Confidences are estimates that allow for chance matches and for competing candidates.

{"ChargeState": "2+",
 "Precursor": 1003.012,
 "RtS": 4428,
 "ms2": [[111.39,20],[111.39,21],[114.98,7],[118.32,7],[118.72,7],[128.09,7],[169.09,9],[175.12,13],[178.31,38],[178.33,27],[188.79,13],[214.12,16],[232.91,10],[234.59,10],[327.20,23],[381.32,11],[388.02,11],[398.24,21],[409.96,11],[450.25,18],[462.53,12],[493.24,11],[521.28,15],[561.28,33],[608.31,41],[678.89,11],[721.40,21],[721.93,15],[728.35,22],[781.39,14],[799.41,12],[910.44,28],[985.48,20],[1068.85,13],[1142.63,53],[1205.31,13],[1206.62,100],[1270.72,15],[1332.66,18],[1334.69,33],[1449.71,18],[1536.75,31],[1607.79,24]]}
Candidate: AAALAASDGAPM(+15.99)QIISAFQR
Probability: 0.99
Modifications: oxidation on M12
Chemical formula: C86H141N25O28S
Bonds covered: 13 of 19
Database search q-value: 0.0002
Order taken from the database: P11-I14, F18-Q19
Peak annotations:
y10 1206.62
y10-CH4SO 1142.63
y5 608.31
y12 1334.69
y14 1536.75
y15 1607.79
b4 327.20
b9 728.35
b5 398.24
y6 721.40
y13 1449.71
y3 450.25
b3 214.12
y4 521.28
b10-H2O 781.39
y1 175.12
b10 799.41

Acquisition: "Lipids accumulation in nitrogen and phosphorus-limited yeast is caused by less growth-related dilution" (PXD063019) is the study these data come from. Species in the dataset: Yarrowia lipolytica and Rhodotorula toruloides. Sample details: strain: IFO0880; material: cells; method: label-free data-dependent acquisition, Orbitrap Fusion Lumos. Proteins were digested with trypsin. Acquired with HCD fragmentation.